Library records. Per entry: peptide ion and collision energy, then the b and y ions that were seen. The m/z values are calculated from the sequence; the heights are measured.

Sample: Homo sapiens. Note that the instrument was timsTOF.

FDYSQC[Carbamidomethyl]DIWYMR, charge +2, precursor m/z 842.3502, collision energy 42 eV
<peaks>
| 263.103 | 100 | = b2
| 306.159 | 26 | = y2
| 426.166 | 27 | = b3
| 469.223 | 74 | = y3
| 513.198 | 27 | = b4
| 641.257 | 23 | = b5
| 655.302 | 95 | = y4
| 768.386 | 47 | = y5
| 801.287 | 29 | = b6
| 883.413 | 62 | = y6
| 916.314 | 21 | = b7
| 1029.398 | 15 | = b8
| 1043.444 | 39 | = y7
| 1171.502 | 5 | = y8
| 1258.534 | 26 | = y9
| 1378.541 | 5 | = b10
| 1421.598 | 22 | = y10
| 1536.625 | 21 | = y11
</peaks>

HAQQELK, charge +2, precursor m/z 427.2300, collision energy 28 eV
<peaks>
| 260.197 | 58 | = y2
| 337.162 | 82 | = b3
| 389.239 | 49 | = y3
| 465.220 | 35 | = b4
| 594.263 | 100 | = b5
| 645.357 | 79 | = y5
| 707.347 | 50 | = b6
| 716.394 | 52 | = y6
</peaks>

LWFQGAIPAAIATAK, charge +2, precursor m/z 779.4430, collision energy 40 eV
<peaks>
| 300.171 | 98 | = b2
| 319.198 | 100 | = y3
| 390.235 | 55 | = y4
| 447.239 | 69 | = b3
| 503.319 | 72 | = y5
| 574.356 | 81 | = y6
| 632.319 | 54 | = b5
| 645.393 | 14 | = y7
| 703.356 | 10 | = b6
| 742.446 | 96 | = y8
| 816.440 | 42 | = b7
| 855.530 | 67 | = y9
| 926.567 | 56 | = y10
| 983.588 | 63 | = y11
| 984.530 | 9 | = b9
| 1111.647 | 11 | = y12
| 1258.715 | 26 | = y13
</peaks>

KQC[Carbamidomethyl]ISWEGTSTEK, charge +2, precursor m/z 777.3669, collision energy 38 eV
<peaks>
| 417.191 | 76 | = b3
| 530.276 | 63 | = b4
| 565.283 | 56 | = y5
| 622.304 | 46 | = y6
| 751.347 | 100 | = y7
| 932.429 | 52 | = b7
| 1024.458 | 100 | = y9
| 1090.499 | 71 | = b9
</peaks>

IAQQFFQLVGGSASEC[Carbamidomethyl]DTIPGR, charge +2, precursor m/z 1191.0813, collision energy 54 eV
<peaks>
| 313.187 | 47 | = b3
| 329.193 | 100 | = y3
| 441.246 | 76 | = b4
| 442.277 | 85 | = y4
| 543.325 | 67 | = y5
| 588.314 | 47 | = b5
| 735.382 | 48 | = b6
| 818.383 | 10 | = y7
| 863.441 | 48 | = b7
| 947.425 | 57 | = y8
| 976.525 | 69 | = b8
| 1034.457 | 34 | = y9
| 1075.594 | 64 | = b9
| 1132.615 | 20 | = b10
| 1189.636 | 65 | = b11
| 1192.526 | 58 | = y11
| 1249.548 | 35 | = y12
| 1276.668 | 55 | = b12
| 1306.569 | 53 | = y13
| 1347.706 | 20 | = b13
| 1405.638 | 24 | = y14
</peaks>

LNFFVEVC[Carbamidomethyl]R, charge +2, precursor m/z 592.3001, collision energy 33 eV
<peaks>
| 335.150 | 60 | = y2
| 375.203 | 66 | = b3
| 563.261 | 64 | = y4
| 662.329 | 67 | = y5
| 809.397 | 100 | = y6
| 956.466 | 23 | = y7
| 1070.509 | 66 | = y8
</peaks>

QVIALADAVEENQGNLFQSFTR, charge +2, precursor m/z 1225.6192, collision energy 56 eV
<peaks>
| 412.255 | 57 | = b4
| 510.267 | 51 | = y4
| 596.377 | 97 | = b6
| 711.404 | 65 | = b7
| 782.441 | 66 | = b8
| 785.394 | 62 | = y6
| 881.509 | 65 | = b9
| 1069.542 | 100 | = y9
| 1139.594 | 56 | = b11
</peaks>

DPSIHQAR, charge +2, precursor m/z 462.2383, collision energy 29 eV
<peaks>
| 374.215 | 100 | = y3
| 550.262 | 10 | = b5
| 624.358 | 25 | = y5
| 678.321 | 56 | = b6
| 711.390 | 22 | = y6
| 749.358 | 24 | = b7
</peaks>